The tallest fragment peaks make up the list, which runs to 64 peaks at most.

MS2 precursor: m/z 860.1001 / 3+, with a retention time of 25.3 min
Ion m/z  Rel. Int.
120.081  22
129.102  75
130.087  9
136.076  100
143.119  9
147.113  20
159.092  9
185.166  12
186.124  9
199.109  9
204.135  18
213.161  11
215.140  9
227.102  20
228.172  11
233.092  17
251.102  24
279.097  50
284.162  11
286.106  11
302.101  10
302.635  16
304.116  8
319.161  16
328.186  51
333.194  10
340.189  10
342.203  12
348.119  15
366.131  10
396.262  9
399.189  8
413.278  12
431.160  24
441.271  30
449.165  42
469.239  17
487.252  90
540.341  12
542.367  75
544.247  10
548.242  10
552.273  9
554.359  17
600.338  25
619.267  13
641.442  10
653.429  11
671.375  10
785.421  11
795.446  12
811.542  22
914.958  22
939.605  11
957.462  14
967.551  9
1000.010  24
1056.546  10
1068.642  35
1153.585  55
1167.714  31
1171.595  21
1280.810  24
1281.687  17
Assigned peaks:
147.113 → y1
204.135 → y2
319.161 → y3
487.252 → y5
600.338 → y6
671.375 → y7
785.421 → y8
957.462 → y10
1056.546 → y11
1153.585 → y12
1281.687 → y13
914.958 → y18²⁺
1000.010 → y20²⁺
279.097 → b2
366.131 → b3
129.102 → y1-H2O
130.087 → y1-NH3
186.124 → y2-H2O
469.239 → y5-H2O
348.119 → b3-H2O
449.165 → b4-H2O
619.267 → b6-H2O
251.102 → a2
215.140 → internal-TL
228.172 → internal-VK
286.106 → internal-DST-H2O
302.101 → internal-DAD
304.116 → internal-DST
120.081 → immonium F
136.076 → immonium Y
Candidate peptides:
  YDSTLGIFDADVKPVGDNAIS[Dehydrated]VDGK (85%)
Molecular formula: C114H176N28O40; Calculated mass: 2577.2599 Da; Precursor mass error: +7.2 ppm; Cleavages seen: 15 of 24; Neutral mass: 2577.278 Da; Residues whose order the peaks leave open: Y1-D2, T4-L5, G6-I7, F8-V12, G16-D17, S21-V22

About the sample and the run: Sample: Brachypodium distachyon. Sample conditions: material: leaf; health: healthy; extract: co-immunoprecipitation eluate, in-gel trypsin digest. Proteolysis: trypsin. The measurements used Q Exactive HF as the mass spectrometer and HCD for fragmentation.